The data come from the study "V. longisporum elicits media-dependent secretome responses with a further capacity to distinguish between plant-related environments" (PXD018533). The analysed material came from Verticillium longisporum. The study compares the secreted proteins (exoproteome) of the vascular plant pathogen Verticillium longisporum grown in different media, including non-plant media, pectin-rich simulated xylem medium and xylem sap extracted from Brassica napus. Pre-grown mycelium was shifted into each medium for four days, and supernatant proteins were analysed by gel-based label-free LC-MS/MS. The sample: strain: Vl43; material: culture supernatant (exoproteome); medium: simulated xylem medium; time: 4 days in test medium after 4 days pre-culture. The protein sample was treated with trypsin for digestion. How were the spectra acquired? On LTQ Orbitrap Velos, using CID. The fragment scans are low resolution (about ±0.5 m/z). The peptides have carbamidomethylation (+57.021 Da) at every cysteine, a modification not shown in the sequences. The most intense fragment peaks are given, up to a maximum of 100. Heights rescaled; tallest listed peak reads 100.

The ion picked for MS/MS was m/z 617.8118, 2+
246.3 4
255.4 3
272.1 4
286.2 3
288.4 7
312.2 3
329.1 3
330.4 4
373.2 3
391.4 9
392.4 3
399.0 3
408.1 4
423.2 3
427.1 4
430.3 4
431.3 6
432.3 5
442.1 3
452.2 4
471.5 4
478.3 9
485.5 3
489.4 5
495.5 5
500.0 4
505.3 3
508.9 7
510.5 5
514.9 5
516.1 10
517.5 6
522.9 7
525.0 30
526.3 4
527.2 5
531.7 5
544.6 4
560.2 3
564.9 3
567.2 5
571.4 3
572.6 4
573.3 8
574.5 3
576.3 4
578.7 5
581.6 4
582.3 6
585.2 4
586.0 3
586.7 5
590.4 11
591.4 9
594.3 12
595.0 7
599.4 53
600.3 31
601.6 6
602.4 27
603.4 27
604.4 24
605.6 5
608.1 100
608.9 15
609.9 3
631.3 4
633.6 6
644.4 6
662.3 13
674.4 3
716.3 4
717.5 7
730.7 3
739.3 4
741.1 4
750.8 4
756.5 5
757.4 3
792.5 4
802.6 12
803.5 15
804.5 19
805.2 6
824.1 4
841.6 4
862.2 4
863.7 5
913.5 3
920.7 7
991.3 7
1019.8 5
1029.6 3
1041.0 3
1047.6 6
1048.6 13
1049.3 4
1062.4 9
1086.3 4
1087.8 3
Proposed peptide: TAAESIAIEDSK
Posterior probability: 90%
Not ruled out: n/a
Modified residues: none
Molecular formula: C51H87N13O22
Theoretical neutral mass: 1233.6089 Da
Bonds covered: 4 of 11
Precursor neutral mass: 1233.609 Da
Order not fixed by the main ion series: T1-A2, A3-E4, S5-I6, A7-I8, E9-K12
Assigned peaks:
- 373.2: b4
- 442.1: b5-H2O
- 478.3: y4
- 662.3: y6
- 1062.4: y10